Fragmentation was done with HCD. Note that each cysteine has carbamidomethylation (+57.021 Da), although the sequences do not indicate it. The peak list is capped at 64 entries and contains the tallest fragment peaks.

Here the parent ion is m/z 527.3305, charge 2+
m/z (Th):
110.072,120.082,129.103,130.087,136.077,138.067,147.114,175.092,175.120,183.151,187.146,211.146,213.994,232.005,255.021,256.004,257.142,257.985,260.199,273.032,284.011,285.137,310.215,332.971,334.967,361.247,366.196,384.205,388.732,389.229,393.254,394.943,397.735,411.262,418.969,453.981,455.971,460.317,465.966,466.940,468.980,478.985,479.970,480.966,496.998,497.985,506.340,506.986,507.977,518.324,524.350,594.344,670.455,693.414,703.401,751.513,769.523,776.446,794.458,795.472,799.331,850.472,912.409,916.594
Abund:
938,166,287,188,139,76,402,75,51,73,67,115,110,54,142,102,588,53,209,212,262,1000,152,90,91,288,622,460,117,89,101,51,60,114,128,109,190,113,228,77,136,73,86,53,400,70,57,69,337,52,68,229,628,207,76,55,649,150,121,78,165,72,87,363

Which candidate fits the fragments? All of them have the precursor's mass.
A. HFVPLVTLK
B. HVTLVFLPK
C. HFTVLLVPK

A. b and y ions matched in the spectrum: 13 for A, 2 for B and 4 for C.

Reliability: 0.99
Fragment annotation:
147.114	y1
260.199	y2
361.247	y3
460.317	y4
670.455	y6
769.523	y7
916.594	y8
285.137	b2
384.205	b3
594.344	b5
693.414	b6
794.458	b7
397.735	b7(2+)
129.103	y1-H2O
130.087	y1-NH3
751.513	y7-H2O
366.196	b3-H2O
776.446	b7-H2O
388.732	b7-H2O(2+)
257.142	a2
518.324	prec-H2O(2+)
183.151	int. PL-CO
211.146	int. PL
310.215	int. VPL
411.262	int. PLVT
524.350	int. PLVTL
110.072	imm. H
120.082	imm. F